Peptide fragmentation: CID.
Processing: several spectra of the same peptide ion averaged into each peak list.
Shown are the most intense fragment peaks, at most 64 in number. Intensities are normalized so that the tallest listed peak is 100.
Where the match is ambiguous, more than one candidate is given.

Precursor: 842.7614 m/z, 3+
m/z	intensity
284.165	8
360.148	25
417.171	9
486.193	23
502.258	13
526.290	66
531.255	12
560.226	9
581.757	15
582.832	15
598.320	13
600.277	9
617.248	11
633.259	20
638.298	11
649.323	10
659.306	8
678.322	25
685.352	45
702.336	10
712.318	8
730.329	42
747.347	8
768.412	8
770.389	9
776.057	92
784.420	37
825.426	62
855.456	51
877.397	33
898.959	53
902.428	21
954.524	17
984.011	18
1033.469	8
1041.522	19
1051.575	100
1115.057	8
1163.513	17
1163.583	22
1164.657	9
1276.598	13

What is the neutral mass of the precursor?
Multiplying (m/z − 1.00728) by 3 gives a neutral mass of 2525.262 Da.

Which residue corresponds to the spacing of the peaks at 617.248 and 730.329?
Gap: 113.081 | Match: leucine or isoleucine (L/I) | Residue mass: 113.084

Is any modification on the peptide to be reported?
Nope.

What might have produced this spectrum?
AEPFDGIFPQMELPVAVSSQVHK, probability 0.99

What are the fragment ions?
  284.17 y2
  598.32 y5
  685.35 y6
  784.42 y7
  855.46 y8
  954.52 y9
  1051.58 y10
  526.29 y10²⁺
  1164.66 y11
  582.83 y11²⁺
  825.43 y15²⁺
  898.96 y16²⁺
  984.01 y18²⁺
  1041.52 y19²⁺
  1115.06 y20²⁺
  1163.58 y21²⁺
  776.06 y21³⁺
  560.23 b5
  617.25 b6
  730.33 b7
  877.40 b8
  712.32 b7-H2O
  702.34 a7
  360.15 internal PFD
  417.17 internal PFDG
  486.19 internal PQME